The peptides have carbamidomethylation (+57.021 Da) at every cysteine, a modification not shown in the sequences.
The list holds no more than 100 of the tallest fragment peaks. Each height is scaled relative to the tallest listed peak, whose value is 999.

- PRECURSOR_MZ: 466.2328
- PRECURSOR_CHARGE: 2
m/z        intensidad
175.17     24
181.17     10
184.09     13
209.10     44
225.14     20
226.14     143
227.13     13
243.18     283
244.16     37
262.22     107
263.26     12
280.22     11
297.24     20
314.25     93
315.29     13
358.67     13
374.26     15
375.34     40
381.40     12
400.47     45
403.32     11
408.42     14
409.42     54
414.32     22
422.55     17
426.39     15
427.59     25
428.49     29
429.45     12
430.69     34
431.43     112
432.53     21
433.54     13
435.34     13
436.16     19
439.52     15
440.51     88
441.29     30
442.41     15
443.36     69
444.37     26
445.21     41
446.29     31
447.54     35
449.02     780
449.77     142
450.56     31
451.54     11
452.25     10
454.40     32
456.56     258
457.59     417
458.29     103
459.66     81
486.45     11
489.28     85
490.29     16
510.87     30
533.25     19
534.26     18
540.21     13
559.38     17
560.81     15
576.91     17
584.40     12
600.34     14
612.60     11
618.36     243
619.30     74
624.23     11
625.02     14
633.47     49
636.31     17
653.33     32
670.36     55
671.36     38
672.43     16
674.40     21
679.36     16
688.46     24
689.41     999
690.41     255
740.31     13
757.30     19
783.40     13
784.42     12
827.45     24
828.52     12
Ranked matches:
  NQAENISR, high
Mods: none
Calculated monoisotopic mass: 930.4519 Da
Precursor mass error: -0.9 ppm
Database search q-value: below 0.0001
Measured neutral mass: 930.451 Da
Order not shown by the fragments: none
Fragment ions:
* 175.17 = y1
* 226.14 = b2-NH3
* 243.18 = b2
* 262.22 = y2
* 314.25 = b3
* 375.34 = y3
* 409.42 = y7(2+)
* 443.36 = b4
* 444.37 = b4 13C
* 457.59 = parent-H2O(2+)
* 489.28 = y4
* 490.29 = y4 13C
* 618.36 = y5
* 619.30 = y5 13C
* 653.33 = b6-NH3
* 670.36 = b6
* 689.41 = y6
* 690.41 = y6 13C

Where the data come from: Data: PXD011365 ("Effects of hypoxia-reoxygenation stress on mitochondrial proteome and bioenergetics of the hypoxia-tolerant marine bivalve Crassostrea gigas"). This one is from Magallana gigas. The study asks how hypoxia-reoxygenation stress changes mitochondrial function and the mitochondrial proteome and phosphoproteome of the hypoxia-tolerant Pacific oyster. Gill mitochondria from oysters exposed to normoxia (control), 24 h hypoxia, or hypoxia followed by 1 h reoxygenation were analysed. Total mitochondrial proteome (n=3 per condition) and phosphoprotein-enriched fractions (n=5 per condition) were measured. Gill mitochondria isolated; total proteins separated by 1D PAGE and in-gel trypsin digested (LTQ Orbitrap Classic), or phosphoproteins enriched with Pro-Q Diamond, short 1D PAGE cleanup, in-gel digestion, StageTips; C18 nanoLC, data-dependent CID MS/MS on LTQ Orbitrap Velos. Digestion: trypsin. Fragment tolerance: 0.5 m/z.